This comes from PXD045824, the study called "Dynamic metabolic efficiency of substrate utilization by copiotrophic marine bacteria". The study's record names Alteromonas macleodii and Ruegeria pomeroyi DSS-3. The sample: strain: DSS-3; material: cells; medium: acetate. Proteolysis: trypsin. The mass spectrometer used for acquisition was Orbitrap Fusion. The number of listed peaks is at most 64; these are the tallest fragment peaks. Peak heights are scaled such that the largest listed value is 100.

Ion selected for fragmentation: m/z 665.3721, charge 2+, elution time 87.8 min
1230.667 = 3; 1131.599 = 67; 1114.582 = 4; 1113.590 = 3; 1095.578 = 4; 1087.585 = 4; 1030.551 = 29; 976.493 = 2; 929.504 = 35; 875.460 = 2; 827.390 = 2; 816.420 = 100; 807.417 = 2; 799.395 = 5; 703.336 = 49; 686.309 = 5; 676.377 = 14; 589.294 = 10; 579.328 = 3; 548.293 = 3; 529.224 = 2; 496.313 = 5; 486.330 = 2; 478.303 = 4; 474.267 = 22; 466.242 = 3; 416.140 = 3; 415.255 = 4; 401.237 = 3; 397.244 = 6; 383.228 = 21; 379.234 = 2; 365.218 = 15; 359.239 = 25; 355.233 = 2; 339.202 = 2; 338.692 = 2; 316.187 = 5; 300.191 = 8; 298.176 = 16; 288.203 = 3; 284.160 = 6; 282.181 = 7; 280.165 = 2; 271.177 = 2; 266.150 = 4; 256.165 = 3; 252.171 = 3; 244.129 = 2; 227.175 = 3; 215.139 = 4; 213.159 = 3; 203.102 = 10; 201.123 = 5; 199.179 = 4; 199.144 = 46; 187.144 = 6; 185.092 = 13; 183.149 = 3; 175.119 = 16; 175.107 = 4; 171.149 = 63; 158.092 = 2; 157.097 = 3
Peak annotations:
175.119,y1
288.203,y2
359.239,y3
474.267,y4
589.294,y5
703.336,y6
816.420,y7
929.504,y8
1030.551,y9
1131.599,y10
1230.667,y11
199.144,b2
300.191,b3
401.237,b4
158.092,y1-17
271.177,y2-17
686.309,y6-17
799.395,y7-17
1113.590,y10-18
1114.582,y10-17
282.181,b3-18
383.228,b4-18
496.313,b5-18
171.149,a2
175.107,int TT-28
185.092,int TT-18
187.144,int TI-28
199.179,int IL-28
201.123,int VT
203.102,int TT
215.139,int TI
227.175,int IL
298.176,int TTI-18
316.187,int TTI
415.255,int VTTI
416.140,int NDDA
Ranked matches:
1. VVTTILNDDALR, probability 0.99
PTMs: none; Monoisotopic mass: 1328.7300 Da; Intensity explained: 85%; Cleavages seen: 11 of 11; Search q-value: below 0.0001; Observed mass: 1328.730 Da